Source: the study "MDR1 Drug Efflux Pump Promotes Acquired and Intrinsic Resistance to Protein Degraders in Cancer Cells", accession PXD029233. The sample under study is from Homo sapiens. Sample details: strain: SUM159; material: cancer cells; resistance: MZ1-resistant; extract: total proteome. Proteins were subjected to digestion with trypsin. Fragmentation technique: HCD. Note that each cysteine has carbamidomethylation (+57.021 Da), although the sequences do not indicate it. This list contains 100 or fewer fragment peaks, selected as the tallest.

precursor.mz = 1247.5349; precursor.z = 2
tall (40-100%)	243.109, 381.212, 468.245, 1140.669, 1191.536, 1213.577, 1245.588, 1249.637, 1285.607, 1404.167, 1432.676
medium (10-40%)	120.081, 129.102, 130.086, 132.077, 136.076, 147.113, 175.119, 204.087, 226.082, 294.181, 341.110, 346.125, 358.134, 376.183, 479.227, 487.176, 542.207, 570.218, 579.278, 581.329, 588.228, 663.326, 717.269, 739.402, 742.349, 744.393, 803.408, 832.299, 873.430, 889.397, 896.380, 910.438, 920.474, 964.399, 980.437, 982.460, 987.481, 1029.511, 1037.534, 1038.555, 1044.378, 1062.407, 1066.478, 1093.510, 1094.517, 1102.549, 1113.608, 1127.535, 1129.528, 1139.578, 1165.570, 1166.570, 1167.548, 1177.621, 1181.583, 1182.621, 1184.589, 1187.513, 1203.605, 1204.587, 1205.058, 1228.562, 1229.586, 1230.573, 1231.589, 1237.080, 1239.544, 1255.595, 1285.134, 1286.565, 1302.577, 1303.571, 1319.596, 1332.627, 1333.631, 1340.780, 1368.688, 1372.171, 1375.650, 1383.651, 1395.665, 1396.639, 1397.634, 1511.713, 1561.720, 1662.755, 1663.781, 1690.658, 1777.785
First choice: NQDETEDTELQGM[+15.9949]NEYLSSFK
Confidence: secure
Modified residues: oxidation on M13 | Elemental formula: C103H156N26O44S | Theoretical neutral mass: 2493.0489 Da | Explained intensity: 40% | Cleavages seen: 18 of 20 | From protein: Chromodomain-helicase-DNA-binding protein 4 (CHD4, Q14839) | Residues: 1261-1281 | Organism: Homo sapiens | Observed mass: 2493.055 Da
Annotated peaks: imm. F 120.081, y1-H2O 129.102, y1-NH3 130.086, imm. Y 136.076, y1 147.113, b2-NH3 226.082, b2 243.109, y2 294.181, b3-NH3 341.110, internal-DET 346.125, b3 358.134, y3 381.212, y4 468.245, b4 487.176, b5-H2O 570.218, y5 581.329, b5 588.228, b6 717.269, y6 744.393, b7 832.299, y7 873.430, y15^2+ 889.397, y8 987.481, b9-H2O 1044.378, y10-CH4SO 1127.535, y10 1191.536, y11-CH4SO 1255.595, y11-NH3 1302.577, y11-NH3 iso1 1303.571, y11 1319.596, y12-CH4SO 1368.688, y12 1432.676, y13 1561.720, y14 1662.755, y15 1777.785